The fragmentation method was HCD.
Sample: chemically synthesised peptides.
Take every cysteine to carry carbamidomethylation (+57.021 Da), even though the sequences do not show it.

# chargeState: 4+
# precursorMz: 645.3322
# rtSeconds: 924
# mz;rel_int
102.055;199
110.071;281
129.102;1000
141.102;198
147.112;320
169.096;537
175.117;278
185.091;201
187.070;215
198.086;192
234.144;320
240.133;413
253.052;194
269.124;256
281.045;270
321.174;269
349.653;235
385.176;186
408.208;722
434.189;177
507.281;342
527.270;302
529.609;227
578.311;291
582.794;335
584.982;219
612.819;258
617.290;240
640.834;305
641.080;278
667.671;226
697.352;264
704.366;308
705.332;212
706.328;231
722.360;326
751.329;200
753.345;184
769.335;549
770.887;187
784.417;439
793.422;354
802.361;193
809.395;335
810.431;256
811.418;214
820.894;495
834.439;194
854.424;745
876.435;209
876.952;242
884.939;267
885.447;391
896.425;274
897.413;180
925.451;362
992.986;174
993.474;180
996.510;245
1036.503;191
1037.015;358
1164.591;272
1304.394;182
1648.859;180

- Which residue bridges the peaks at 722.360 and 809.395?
  Peak-to-peak difference 87.035; matches serine (S), residue mass 87.032.

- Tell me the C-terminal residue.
  K, that is, lysine.

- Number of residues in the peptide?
  Length: 25 residues.

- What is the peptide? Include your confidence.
  ERPVQSLKTSRDTSPSSGSAVSSSK
Match confidence: very high, 99%

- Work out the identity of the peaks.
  {"129.102": "y1-H2O", "408.208": "y4", "820.894": "y17++", "784.417": "b14-H2O++", "885.447": "b16++", "793.422": "b14++", "507.281": "y5", "809.395": "y9", "722.360": "y8", "147.112": "y1", "234.144": "y2", "704.366": "y8-H2O", "640.834": "precursor-H2O++++", "578.311": "y6", "641.080": "precursor-NH3++++", "896.425": "y10", "1164.591": "b23-NH3++", "321.174": "y3", "884.939": "y18++", "697.352": "b6", "810.431": "b7", "269.124": "b2-NH3", "876.952": "b16-NH3++", "667.671": "b19+++", "811.418": "b24+++", "705.332": "y8-NH3", "876.435": "y18-NH3++", "185.091": "int SP", "102.055": "a1", "1036.503": "b20++", "993.474": "y11"}

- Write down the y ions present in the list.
  y1, y2, y3, y4, y5, y6, y8, y9, y10, y11, y17 and y18.